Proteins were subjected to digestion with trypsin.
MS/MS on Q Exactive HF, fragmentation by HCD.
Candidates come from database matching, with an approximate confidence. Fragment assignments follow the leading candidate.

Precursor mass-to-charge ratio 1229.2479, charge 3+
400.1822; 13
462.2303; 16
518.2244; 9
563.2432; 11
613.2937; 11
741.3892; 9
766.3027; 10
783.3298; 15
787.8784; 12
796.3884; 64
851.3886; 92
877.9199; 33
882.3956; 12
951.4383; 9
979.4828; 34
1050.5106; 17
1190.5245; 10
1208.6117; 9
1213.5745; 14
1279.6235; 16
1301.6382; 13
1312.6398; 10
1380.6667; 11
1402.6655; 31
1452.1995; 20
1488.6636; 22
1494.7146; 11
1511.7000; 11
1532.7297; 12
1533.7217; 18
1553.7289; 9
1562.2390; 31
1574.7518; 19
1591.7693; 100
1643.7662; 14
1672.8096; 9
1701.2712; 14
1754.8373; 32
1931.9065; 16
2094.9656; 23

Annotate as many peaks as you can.
y5 = 462.23, y8 +PYE = 851.39, y9 +K = 979.48, y12 +SNV = 1279.62, y13 +T = 1380.67, y14 +N = 1494.71, y15 +P = 1591.77, y15++ = 796.39, y16 +Y = 1754.84, y16++ = 877.92, y22++ = 1208.61, y24++ +AD = 1301.64, y26++ +SD = 1402.67, y27++ +V = 1452.20, y28++ +Y = 1533.72, y29++ +G = 1562.24, y30++ +Y = 1643.77, y31++ +D = 1701.27, b4 = 400.18, b5 +Y = 563.24, b7 +GY = 783.33, b8 +V = 882.40, b14 = 1511.70, b18 = 1931.91, b19 +Y = 2094.97, y15-NH3 = 1574.75, y15-NH3++ = 787.88, y29-NH3++ = 1553.73, b7-NH3 = 766.30, internal PNTSNV = 613.29

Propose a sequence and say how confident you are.
GNIDYGYVSDADKITGYVYPNTSNVKPYESGNGK - 99%

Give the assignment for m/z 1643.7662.
Identity of m/z 1643.7662: y30++ - the last 30 residues (YGYVSDADKITGYVYPNTSNVKPYESGNGK), charge 2+.

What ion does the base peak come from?
The identity of the m/z 1591.7693 peak is y15: the last 15 residues (PNTSNVKPYESGNGK), charge 1+.